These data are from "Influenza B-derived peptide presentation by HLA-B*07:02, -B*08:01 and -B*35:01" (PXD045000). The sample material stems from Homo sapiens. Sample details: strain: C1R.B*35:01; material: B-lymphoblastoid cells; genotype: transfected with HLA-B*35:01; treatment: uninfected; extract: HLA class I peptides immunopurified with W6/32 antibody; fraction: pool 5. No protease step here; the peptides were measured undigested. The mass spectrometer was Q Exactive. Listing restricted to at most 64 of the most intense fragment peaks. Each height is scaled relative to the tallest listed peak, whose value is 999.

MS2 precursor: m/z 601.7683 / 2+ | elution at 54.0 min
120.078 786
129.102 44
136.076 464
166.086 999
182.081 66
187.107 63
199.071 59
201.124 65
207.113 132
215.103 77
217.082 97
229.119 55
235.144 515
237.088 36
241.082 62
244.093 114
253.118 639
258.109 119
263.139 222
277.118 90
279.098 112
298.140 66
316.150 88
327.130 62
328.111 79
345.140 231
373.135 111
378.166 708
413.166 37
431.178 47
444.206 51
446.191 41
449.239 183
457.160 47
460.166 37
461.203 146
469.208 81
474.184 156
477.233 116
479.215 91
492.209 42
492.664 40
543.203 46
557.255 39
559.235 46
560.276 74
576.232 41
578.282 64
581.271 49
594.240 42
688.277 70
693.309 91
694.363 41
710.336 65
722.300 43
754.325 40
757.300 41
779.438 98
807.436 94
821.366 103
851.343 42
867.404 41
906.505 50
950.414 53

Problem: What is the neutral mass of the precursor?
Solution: It comes to 1201.522 Da, via (m/z − 1.00728) × 2.

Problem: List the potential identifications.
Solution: VYDVTDQESF
Reliability: 95%

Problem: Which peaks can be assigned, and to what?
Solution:
* 120.078 = imm. F
* 136.076 = imm. Y
* 166.086 = y(1)
* 187.107 = internal DV-28
* 199.071 = internal TD-18
* 201.124 = internal VT
* 215.103 = internal DV
* 217.082 = internal TD
* 235.144 = a(2)
* 244.093 = internal DQ
* 253.118 = y(2)
* 258.109 = internal QE
* 263.139 = b(2)
* 279.098 = internal YD
* 298.140 = internal DVT-18
* 316.150 = internal DVT
* 327.130 = internal TDQ-18
* 345.140 = internal TDQ
* 373.135 = internal DQE
* 378.166 = b(3)
* 431.178 = internal DVTD
* 444.206 = internal VTDQ
* 449.239 = a(4)
* 460.166 = internal DQES
* 474.184 = internal TDQE
* 477.233 = b(4)
* 479.215 = internal YDVT
* 492.209 = y(4)-18
* 560.276 = b(5)-18
* 578.282 = b(5)
* 693.309 = b(6)
* 821.366 = b(7)
* 950.414 = b(8)

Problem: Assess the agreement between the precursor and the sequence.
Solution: The deviation from the calculated m/z of 601.7642 is +6.8 ppm.

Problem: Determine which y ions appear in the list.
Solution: y1 and y2.

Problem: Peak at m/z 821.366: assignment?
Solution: At m/z 821.366: b(7), corresponding to the first 7 residues (VYDVTDQ), charge 1+.

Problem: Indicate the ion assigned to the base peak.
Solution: The ion y(1) accounts for m/z 166.086: the last residue (F), charge 1+.